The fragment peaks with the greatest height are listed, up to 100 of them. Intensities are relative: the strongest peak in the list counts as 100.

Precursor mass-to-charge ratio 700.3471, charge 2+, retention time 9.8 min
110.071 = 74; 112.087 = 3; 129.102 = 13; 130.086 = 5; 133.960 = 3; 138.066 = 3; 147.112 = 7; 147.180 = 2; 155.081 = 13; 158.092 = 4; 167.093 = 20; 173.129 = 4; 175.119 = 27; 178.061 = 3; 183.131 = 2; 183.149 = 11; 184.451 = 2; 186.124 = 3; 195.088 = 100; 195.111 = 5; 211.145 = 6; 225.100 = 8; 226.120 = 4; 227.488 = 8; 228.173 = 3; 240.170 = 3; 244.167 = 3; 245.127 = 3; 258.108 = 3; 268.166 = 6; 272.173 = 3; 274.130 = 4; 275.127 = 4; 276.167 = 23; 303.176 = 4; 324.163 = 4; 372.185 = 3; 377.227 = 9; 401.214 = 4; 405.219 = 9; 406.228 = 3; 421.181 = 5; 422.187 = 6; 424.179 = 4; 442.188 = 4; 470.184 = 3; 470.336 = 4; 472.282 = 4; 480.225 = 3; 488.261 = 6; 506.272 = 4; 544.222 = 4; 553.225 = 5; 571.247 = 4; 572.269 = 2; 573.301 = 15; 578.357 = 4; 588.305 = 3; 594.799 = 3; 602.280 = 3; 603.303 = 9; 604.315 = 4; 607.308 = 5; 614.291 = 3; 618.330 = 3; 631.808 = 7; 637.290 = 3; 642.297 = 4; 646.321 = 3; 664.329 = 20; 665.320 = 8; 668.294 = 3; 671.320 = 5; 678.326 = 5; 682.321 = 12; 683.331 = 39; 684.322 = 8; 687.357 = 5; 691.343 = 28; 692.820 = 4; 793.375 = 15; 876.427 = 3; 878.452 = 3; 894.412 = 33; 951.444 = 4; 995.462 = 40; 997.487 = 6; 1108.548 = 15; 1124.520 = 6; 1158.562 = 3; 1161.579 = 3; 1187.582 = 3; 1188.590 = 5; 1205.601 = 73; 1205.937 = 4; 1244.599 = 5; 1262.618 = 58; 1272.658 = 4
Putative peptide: HGPLTTEGTTETR (0.99)
Modifications: none | Intensity explained: 67% | Cleavages seen: 11 of 12
Assignments:
175.119: y1
276.167: y2
664.329: y6
894.412: y8
1108.548: y10
1205.601: y11
603.303: y11^2+
1262.618: y12
631.808: y12^2+
195.088: b2
405.219: b4
506.272: b5
607.308: b6
793.375: b8
995.462: b10
1124.520: b11
158.092: y1-NH3
646.321: y6-H2O
1187.582: y11-H2O
1188.590: y11-NH3
594.799: y11-NH3^2+
1244.599: y12-H2O
274.130: b3-H2O
488.261: b5-H2O
876.427: b9-H2O
167.093: a2
377.227: a4
691.343: precursor-H2O^2+
155.081: int. GP
183.149: int. PL-CO
211.145: int. PL
268.166: int. GPL
110.071: imm. H
112.087: imm. R-NH3

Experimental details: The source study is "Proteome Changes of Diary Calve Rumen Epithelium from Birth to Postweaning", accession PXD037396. Taxonomy: Bos taurus. Sample details: strain: Holstein; material: rumen epithelium. Proteolysis was carried out with trypsin. Peptides were fragmented with HCD and the spectra were recorded on Q Exactive HF.